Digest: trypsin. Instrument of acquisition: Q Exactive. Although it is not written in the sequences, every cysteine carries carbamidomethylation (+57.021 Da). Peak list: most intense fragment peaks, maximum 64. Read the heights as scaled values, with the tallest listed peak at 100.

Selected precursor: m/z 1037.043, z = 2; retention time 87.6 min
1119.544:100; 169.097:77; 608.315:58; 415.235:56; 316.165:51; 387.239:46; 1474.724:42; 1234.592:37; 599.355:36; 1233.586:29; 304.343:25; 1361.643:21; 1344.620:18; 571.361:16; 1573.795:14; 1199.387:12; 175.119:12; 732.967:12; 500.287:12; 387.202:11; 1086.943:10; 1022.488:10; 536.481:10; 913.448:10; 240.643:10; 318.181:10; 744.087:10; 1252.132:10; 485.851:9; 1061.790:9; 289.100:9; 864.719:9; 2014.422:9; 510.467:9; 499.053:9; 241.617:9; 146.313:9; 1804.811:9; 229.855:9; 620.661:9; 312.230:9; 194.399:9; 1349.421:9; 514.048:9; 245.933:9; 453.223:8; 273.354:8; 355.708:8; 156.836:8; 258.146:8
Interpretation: ALPAFVIQNPGLEDVGNYR (confidence 0.90)
Mods: none; Chemical formula: C94H145N25O28; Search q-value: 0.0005; Neutral mass: 2072.071 Da; Cleavage: one end was not made by the enzyme; Stretches of unproven order: A1-F5, G11-D14, V15-Y18
Assigned peaks: 175.119 = y1; 316.165 = int(PAF); 318.181 = int(AFV); 415.235 = int(PAFV); 500.287 = b5; 571.361 = a6; 599.355 = b6; 608.315 = y5; 1022.488 = y9; 1119.544 = y10; 1233.586 = y11; 1234.592 = y11 isotope; 1344.620 = y12-NH3; 1361.643 = y12; 1474.724 = y13; 1573.795 = y14